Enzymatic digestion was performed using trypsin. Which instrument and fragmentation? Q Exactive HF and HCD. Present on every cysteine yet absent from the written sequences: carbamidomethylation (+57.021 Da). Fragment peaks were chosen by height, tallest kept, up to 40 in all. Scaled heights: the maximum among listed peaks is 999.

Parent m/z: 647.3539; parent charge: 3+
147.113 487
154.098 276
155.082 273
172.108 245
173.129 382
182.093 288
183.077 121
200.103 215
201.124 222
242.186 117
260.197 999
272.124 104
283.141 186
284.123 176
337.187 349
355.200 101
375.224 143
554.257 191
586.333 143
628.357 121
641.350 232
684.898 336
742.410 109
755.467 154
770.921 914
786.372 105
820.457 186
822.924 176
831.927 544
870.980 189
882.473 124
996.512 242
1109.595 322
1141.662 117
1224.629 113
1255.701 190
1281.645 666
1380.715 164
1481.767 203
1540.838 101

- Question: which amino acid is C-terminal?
  Lysine [K].

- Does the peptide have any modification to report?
  No.

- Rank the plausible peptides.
  QATVGDINTERPGLLDLK - near certain

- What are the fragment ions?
  147.113 -> y1, 155.082 -> int. PG, 172.108 -> a2, 173.129 -> int. TV-28, 182.093 -> b2-18, 183.077 -> b2-17, 200.103 -> b2, 201.124 -> int. TV, 242.186 -> y2-18, 260.197 -> y2, 272.124 -> int. VGD, 283.141 -> b3-18, 284.123 -> b3-17, 375.224 -> y3, 554.257 -> b6-18, 628.357 -> y11^2, 641.350 -> precursor-18^3, 684.898 -> y12^2, 742.410 -> y13^2, 755.467 -> y7, 770.921 -> y14^2, 820.457 -> y15^2, 831.927 -> b16-18^2, 870.980 -> y16^2, 1141.662 -> y10, 1255.701 -> y11, 1540.838 -> y14

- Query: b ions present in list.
  b2.

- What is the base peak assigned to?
  Assignment for m/z 260.197: y2, i.e. the last 2 residues (LK), charge 1+.

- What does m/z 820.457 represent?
  The ion at m/z 820.457 is y15^2, corresponding to the last 15 residues (VGDINTERPGLLDLK), charge 2+.